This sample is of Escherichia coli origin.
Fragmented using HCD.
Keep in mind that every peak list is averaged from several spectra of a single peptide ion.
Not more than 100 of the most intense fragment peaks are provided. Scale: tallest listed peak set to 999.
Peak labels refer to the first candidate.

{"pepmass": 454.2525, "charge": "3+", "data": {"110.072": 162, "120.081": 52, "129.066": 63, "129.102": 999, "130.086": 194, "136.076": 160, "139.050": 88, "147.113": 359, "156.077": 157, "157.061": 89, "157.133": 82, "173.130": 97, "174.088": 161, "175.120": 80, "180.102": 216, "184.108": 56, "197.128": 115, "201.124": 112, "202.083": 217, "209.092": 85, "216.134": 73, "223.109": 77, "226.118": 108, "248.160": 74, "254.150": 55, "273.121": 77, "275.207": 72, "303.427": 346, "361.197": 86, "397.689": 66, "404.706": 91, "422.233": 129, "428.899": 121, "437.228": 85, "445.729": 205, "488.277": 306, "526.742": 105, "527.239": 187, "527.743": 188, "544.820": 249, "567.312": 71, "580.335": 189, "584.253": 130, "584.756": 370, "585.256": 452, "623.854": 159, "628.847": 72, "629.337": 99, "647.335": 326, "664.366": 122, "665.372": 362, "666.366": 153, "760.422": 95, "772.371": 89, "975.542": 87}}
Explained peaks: y1-H2O 129.102, y1-NH3 130.086, y1 147.113, a2 174.088, b2 202.083, b3 273.121, y2 275.207, y8^2+ 488.277, y9^2+ 544.820, y10^2+ 580.335, y11^2+ 623.854, y6 760.422, y8 975.542
Suggested sequence: NSALSKDEQIKK, confident, 99%
Modified residues: none; Molecular formula: C57H101N17O21; Cleavages seen: 7 of 11; Protein's organism: Escherichia coli; Residues the ladder does not order: S5-K6, D7-I10